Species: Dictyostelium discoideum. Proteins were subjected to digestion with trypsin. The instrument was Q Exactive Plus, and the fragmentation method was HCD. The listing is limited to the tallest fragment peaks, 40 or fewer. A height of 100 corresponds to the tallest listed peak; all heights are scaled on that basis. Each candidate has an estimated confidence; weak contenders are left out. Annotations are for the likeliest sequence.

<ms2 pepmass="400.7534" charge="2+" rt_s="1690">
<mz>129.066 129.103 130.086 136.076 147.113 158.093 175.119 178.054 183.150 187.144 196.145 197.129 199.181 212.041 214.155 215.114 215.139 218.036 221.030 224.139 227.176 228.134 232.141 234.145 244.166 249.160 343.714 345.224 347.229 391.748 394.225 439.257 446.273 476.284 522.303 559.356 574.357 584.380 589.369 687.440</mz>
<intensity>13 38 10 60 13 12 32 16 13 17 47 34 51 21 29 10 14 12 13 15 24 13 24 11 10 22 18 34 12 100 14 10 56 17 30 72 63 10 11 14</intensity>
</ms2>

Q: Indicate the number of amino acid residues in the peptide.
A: 7 residues.

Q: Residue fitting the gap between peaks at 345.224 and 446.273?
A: Delta = 101.049; match: threonine (T) (residue mass 101.048).

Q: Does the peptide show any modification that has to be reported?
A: None to report.

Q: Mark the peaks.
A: y1-17 (158.093) | y1 (175.119) | a2 (214.155) | y2-17 (215.114) | b2-18 (224.139) | y2 (232.141) | y3 (345.224) | prec-18(2+) (391.748) | b4-17 (439.257) | y4 (446.273) | y5 (559.356)

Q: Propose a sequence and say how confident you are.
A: QILTLGR [0.99]

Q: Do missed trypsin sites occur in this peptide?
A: Missed sites: 0.

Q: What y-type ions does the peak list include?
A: y1, y2, y3, y4 and y5.